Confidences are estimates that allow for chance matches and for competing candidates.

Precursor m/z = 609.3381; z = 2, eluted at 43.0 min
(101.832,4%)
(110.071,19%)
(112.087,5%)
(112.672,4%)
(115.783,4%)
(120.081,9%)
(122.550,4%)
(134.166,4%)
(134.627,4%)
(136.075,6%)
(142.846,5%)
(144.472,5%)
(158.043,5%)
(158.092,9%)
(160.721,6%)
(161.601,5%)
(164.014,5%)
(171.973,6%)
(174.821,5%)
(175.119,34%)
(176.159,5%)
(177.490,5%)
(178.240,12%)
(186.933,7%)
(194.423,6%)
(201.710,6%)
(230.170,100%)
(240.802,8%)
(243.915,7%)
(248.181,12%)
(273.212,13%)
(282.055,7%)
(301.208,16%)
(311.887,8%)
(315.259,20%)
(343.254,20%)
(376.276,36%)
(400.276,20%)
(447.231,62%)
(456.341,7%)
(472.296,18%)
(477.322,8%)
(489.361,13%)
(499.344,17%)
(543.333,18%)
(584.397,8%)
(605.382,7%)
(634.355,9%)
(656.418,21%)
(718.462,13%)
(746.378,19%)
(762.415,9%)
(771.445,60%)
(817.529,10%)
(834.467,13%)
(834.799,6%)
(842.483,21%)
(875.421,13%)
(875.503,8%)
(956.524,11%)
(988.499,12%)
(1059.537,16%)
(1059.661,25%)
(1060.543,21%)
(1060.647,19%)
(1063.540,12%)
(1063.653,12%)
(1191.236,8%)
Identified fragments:
* 112.087 = imm(R-NH3)
* 158.092 = y1-NH3
* 175.119 = y1
* 230.170 = whole tag
* 315.259 = a1
* 343.254 = b1
* 447.231 = y4
* 472.296 = b2
* 543.333 = b3
* 656.418 = b4
* 746.378 = y7
* 771.445 = b5
* 842.483 = b6
* 875.421 = y8
* 956.524 = b7
ID: [TMT6plex]-LEALDANSR, confident
Chemical formula: C48[13C]4H89N14[15N]O18
Precursor mass error: +0.2 ppm
Bond coverage: 8 of 8
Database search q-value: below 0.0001
From protein: Clathrin light chain (CLTA, A0ABI7WWC5)
Protein positions: 121-129
Measured neutral mass: 1216.662 Da
Residues the ladder does not order: none

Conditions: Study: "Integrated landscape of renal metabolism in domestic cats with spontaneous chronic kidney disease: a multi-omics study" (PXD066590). The sample analysed here came from Felis catus. Sample conditions: material: kidney medulla. Cleaved with trypsin. Tandem mass spectra were obtained on Orbitrap Fusion Lumos.